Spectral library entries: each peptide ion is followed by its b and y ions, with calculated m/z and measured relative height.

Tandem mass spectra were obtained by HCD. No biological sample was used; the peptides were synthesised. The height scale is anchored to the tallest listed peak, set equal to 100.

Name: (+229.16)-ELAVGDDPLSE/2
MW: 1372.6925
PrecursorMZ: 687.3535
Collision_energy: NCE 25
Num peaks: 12
148.060 11 y1+
235.092 80 y2+
359.213 4 b1+
445.229 43 y4+
472.297 6 b2+
543.334 22 b3+
560.256 7 y5+
642.402 39 b4+
699.424 6 b5+
814.451 17 b6+
929.478 100 b7+
1139.615 41 b9+

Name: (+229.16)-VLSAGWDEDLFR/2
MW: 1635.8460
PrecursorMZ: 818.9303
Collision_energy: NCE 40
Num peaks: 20
175.119 65 y1+
322.187 15 y2+
329.239 79 b1+
435.271 100 y3+
442.323 36 b2+
529.355 28 b3+
550.298 17 y4+
600.392 17 b4+
657.413 27 b5+
679.341 40 y5+
794.368 4 y6+
843.493 5 b6+
958.520 12 b7+
980.447 2 y7+
1037.469 6 y8+
1087.562 2 b8+
1108.506 5 y9+
1195.538 8 y10+
1202.589 12 b9+
1308.622 9 y11+

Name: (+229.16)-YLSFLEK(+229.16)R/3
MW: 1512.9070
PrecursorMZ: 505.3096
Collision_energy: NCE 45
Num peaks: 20
175.119 100 y1+
266.692 26 y2++
331.213 1 y3++
387.755 3 y4++
393.234 82 b1+
461.290 6 y5++
504.806 9 y6++
506.318 63 b2+
532.377 9 y2+
561.348 13 y7++
593.350 96 b3+
661.419 7 y3+
670.405 6 b7++
740.418 32 b4+
774.503 7 y4+
853.502 20 b5+
921.572 8 y5+
982.545 9 b6+
1008.604 17 y6+
1121.688 9 y7+

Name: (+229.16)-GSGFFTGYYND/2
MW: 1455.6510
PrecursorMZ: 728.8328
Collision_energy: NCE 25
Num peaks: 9
248.088 46 y2+
411.151 35 y3+
574.214 3 y4+
725.382 37 b5+
732.284 5 y6+
826.430 30 b6+
883.451 74 b7+
1046.514 100 b8+
1209.578 43 b9+

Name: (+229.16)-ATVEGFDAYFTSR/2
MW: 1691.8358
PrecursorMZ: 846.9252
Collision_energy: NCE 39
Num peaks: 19
175.119 36 y1+
262.151 10 y2+
301.207 44 b1+
363.199 10 y3+
402.255 51 b2+
501.323 27 b3+
510.267 6 y4+
630.366 38 b4+
687.387 21 b5+
744.367 100 y6+
834.456 6 b6+
859.394 8 y7+
949.483 64 b7+
1020.520 51 b8+
1063.484 27 y9+
1183.583 12 b9+
1192.527 16 y10+
1291.595 8 y11+
1392.643 9 y12+

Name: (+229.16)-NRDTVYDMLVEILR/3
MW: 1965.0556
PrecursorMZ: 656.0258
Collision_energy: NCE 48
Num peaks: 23
175.119 53 y1+
250.661 6 b2++
288.203 9 y2+
308.174 30 b3++
344.213 9 b1+
358.698 8 b4++
401.287 18 y3+
408.232 5 b5++
489.764 9 b6++
500.314 3 b2+
530.330 12 y4+
547.277 100 b7++
612.798 25 b8++
615.341 5 b3+
629.398 18 y5+
669.340 11 b9++
716.389 2 b4+
742.482 8 y6+
873.523 13 y7+
988.550 6 y8+
1093.548 14 b7+
1151.613 3 y9+
1224.588 4 b8+

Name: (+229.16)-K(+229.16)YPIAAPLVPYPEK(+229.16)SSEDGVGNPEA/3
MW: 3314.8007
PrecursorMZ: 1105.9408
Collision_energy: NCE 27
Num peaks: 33
316.150 41 y3+
375.749 1 b2++
430.193 4 y4+
480.818 3 b4++
487.215 2 y5+
516.336 8 b5++
551.855 31 b6++
586.283 1 y6+
587.428 2 b1+
600.381 10 b7++
643.305 2 y7+
656.923 62 b8++
706.458 100 b9++
750.491 5 b2+
754.984 1 b10++
822.899 5 y14++
836.516 5 b11++
952.957 16 y16++
960.628 3 b4+
1002.492 3 y17++
1031.665 5 b5+
1102.703 15 b6+
1107.560 4 y19++
1128.192 1 b14++
1312.839 4 b8+
1337.259 3 b18++
1365.770 1 b19++
1411.908 18 b9+
1418.696 3 y12+
1443.815 2 b21++
1500.836 5 b22++
1644.791 3 y14+
1904.907 3 y16+

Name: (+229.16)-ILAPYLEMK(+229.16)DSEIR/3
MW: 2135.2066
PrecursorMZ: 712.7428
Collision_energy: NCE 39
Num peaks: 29
175.119 65 y1+
288.203 100 y2+
343.254 77 b1+
417.246 4 y3+
456.338 66 b2+
488.785 4 y6++
504.278 71 y4+
527.375 88 b3+
554.305 21 y7++
618.826 6 y8++
619.305 8 y5+
624.428 3 b4+
675.368 7 y9++
756.900 3 y10++
787.492 25 b5+
805.427 50 y11++
816.975 32 b10++
840.945 19 y12++
860.491 6 b11++
897.487 21 y13++
900.576 5 b6+
925.013 27 b12++
976.562 4 y6+
981.555 9 b13++
1029.618 6 b7+
1107.603 7 y7+
1236.646 4 y8+
1349.730 3 y9+
1609.846 5 y11+

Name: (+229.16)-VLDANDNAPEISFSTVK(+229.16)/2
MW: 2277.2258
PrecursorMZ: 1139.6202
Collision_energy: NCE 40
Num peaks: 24
329.239 67 b1+
376.276 63 y1+
442.323 29 b2+
475.344 21 y2+
557.350 100 b3+
576.392 20 y3+
628.387 18 b4+
654.374 1 y10++
663.424 25 y4+
742.430 16 b5+
810.492 13 y5+
857.457 54 b6+
897.524 23 y6+
971.500 42 b7+
1010.608 10 y7+
1042.537 32 b8+
1236.704 25 y9+
1268.632 9 b10+
1307.741 5 y10+
1381.716 3 b11+
1421.784 5 y11+
1468.748 2 b12+
1536.811 2 y12+
1721.891 2 y14+